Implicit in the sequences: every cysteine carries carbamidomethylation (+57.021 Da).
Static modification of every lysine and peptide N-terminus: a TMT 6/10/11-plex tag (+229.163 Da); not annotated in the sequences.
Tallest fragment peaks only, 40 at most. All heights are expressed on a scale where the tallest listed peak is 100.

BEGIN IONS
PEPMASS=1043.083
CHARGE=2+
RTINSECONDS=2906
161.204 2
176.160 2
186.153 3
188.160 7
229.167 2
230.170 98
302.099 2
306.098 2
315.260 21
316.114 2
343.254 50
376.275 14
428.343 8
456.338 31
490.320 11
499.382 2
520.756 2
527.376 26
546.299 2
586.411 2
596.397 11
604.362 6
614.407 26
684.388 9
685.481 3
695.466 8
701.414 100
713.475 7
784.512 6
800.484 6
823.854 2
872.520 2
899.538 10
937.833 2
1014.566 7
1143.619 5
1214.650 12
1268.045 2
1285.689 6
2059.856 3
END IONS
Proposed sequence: LIASVADDEAAVPNNK
Est. probability: 0.99
Other possibilities: none found
Modified residues: only the fixed ones | Cleavages seen: 15 of 15 | Source protein: L-lactate dehydrogenase B chain (Ldhb, P16125) | Location: 8-23 | Organism: Mus musculus | Order not shown by the fragments: none
Marked peaks:
cleaved tag: 230.170
int ADD: 302.099
a1: 315.260
int DEA: 316.114
b1: 343.254
y1: 376.275
a2: 428.343
b2: 456.338
y2: 490.320
a3: 499.382
b3: 527.376
a4: 586.411
b4-H2O: 596.397
y3: 604.362
b4: 614.407
y4-NH3: 684.388
a5: 685.481
b5-H2O: 695.466
y4: 701.414
b5: 713.475
b6: 784.512
y5: 800.484
b7: 899.538
b8: 1014.566
b9: 1143.619
b10: 1214.650
b11: 1285.689

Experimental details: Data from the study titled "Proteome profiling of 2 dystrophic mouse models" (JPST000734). The analysed material came from Mus musculus. Experimental condition: strain: C57BL/6 background; material: tibialis anterior muscle; health: mixed: healthy and Duchenne muscular dystrophy models; multiplexed genotypes: wild type, mdx, mdx52 (3 mice each); fraction: IEF fraction 72. The protease used was trypsin. Instrument used: Q Exactive. Fragmentation used: HCD.